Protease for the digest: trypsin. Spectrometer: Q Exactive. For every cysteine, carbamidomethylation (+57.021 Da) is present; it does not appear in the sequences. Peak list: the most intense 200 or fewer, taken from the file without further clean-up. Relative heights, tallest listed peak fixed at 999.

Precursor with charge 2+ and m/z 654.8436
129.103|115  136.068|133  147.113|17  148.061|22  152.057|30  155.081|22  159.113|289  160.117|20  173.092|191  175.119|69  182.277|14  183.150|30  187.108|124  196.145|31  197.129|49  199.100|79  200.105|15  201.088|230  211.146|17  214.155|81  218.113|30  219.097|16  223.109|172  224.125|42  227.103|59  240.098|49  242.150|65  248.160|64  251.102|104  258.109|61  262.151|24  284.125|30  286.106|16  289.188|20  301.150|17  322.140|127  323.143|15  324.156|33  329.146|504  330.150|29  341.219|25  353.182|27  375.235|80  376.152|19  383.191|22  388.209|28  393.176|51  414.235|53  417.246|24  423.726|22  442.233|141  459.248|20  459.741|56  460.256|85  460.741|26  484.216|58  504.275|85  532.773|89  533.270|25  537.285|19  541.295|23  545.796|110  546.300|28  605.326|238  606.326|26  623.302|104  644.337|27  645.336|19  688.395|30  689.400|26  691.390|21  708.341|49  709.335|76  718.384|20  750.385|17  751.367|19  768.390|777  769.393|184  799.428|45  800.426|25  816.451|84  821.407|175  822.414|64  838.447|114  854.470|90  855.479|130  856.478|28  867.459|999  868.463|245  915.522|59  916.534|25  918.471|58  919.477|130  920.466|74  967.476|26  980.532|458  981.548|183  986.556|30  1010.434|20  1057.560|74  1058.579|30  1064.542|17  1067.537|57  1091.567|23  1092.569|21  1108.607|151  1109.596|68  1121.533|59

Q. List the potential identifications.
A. {"AEQIVYTELSR": 0.99}

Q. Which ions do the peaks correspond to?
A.
173.092,a2
175.119,y1
201.088,b2
214.155,int(QI-CO)
240.098,int(EQ-H2O)
242.150,int(QI)
258.109,int(EQ)
262.151,y2
301.150,a3
329.146,b3
330.150,b3 isotope
341.219,int(QIV)
375.235,y3
414.235,a4
442.233,b4
504.275,y4
541.295,b5
545.796,y9-H2O 2+
546.300,y9-H2O 2+ isotope
605.326,y5
606.326,y5 isotope
750.385,y6-H2O
751.367,y6-NH3
768.390,y6
769.393,y6 isotope
867.459,y7
868.463,y7 isotope
980.532,y8
1091.567,y9-NH3
1092.569,y9-NH3 isotope
1108.607,y9